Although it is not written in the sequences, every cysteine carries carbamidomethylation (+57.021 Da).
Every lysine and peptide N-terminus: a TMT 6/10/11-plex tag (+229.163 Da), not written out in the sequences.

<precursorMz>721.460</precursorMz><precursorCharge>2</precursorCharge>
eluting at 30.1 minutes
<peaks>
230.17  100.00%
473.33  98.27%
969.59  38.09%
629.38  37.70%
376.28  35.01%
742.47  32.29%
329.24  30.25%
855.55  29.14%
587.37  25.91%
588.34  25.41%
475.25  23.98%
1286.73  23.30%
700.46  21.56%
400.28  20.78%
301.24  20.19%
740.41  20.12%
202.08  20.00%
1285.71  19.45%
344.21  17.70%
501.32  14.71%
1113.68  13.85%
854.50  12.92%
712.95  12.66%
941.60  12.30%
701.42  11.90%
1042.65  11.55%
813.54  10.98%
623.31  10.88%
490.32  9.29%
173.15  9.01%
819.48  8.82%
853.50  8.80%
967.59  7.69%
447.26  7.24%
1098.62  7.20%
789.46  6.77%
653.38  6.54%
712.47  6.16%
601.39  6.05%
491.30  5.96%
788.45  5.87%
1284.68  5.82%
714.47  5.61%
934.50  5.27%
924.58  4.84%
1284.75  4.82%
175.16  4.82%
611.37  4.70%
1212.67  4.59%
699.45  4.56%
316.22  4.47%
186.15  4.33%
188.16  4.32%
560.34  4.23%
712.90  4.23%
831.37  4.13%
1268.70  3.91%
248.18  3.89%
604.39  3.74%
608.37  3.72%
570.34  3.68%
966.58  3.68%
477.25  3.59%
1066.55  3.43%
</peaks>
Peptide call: VATQILNPK (confidence 99%)
Molecular formula: C60[13C]8H118N14[15N]2O17 | Calculated monoisotopic mass: 1440.9070 Da | Intensity explained: 62% | Bond coverage: 8 of 8 | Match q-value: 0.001 | Precursor neutral mass: 1440.905 Da | Stretches of unproven order: none
Identified fragments:
ion	m/z
whole tag	230.17
a1	301.24
b1	329.24
y1	376.28
b2	400.28
y2	473.33
b3	501.32
y3-NH3	570.34
y3	587.37
a4	601.39
b4-H2O	611.37
b4	629.38
y4	700.46
precursor-NH3(2+)	712.95
a5	714.47
b5	742.47
y5	813.54
b6	855.55
y6-NH3	924.58
y6	941.60
b7	969.59
y7	1042.65
y8	1113.68

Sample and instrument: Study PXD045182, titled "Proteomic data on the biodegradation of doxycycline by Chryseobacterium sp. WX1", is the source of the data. The sample was taken from Chryseobacterium sp. P567. Experimental condition: strain: WX1; material: cells; time: 24 h; medium: doxycycline degradation medium. Digestion enzyme: trypsin. The spectra come from Orbitrap Exploris 480, and fragmentation was by HCD.